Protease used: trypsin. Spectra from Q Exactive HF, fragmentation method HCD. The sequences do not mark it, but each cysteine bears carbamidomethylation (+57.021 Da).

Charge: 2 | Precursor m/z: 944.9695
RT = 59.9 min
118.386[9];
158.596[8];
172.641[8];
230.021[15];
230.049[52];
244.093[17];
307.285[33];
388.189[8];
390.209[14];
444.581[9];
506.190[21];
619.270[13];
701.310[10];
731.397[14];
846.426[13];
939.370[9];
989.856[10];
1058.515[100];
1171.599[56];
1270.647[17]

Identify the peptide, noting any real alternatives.
NEFDLVLPDDLVEGSAR
How sure: 99%

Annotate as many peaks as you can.
b2 = 244.09, y4 = 390.21, b4 = 506.19, b5 = 619.27, b6-NH3 = 701.31, y7 = 731.40, y8 = 846.43, y10 = 1058.52, y11 = 1171.60, y12 = 1270.65